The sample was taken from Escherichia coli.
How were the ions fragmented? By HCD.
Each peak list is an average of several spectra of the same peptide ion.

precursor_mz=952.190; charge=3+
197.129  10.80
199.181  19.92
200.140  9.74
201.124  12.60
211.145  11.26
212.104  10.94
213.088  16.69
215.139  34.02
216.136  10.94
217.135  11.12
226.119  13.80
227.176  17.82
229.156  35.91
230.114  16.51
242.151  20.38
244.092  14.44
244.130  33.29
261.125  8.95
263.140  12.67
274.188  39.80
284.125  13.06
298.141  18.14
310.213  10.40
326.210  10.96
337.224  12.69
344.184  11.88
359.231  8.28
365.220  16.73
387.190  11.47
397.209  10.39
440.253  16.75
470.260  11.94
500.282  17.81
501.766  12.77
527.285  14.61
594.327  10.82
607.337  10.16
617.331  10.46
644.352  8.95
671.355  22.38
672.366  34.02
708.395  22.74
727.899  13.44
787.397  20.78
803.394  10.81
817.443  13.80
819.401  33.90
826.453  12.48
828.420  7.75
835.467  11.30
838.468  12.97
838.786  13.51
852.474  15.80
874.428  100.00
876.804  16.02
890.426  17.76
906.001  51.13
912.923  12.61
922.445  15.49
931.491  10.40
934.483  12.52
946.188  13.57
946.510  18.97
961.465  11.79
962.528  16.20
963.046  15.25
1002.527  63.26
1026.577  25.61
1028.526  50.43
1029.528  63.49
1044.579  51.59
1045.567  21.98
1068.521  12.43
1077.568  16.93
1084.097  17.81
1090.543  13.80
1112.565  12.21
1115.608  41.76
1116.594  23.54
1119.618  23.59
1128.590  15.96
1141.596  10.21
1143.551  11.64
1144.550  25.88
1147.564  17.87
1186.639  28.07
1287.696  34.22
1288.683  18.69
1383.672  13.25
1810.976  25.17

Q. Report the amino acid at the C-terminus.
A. Arginine, i.e. R.

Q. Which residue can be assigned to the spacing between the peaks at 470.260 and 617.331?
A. Gap 147.071: phenylalanine (F), residue mass 147.068.

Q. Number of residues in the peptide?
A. Number of residues: 26.

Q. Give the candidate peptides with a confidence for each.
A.
#1 LLDQFADKIPAELLTALKSDATPEVR - 0.99

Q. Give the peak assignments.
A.
874.428: y8
1002.527: y9
1044.579: b9
906.001: y17^2
1115.608: y10
274.188: y2
1287.696: y12
215.139: int. LT
672.366: y6
244.130: int. DK
1186.639: y11
1026.577: y19^2
1810.976: y17
1119.618: y21^2
1116.594: y10+i
671.355: b12^2
1045.567: b9+i
787.397: y7
199.181: a2
946.510: prec-17^3
1288.683: y12+i
298.141: int. PAE
227.176: b2
500.282: y4
1084.097: y20^2
962.528: y18^2
876.804: y24^3
963.046: y18^2+i
244.092: int. DQ
946.188: prec-18^3
727.899: b13^2
838.468: y23^3
501.766: y9^2
826.453: b15-17^2
470.260: b4
211.145: int. IP
216.136: int. KS
803.394: b7
197.129: int. LT-18
617.331: b5
931.491: b8
644.352: y12^2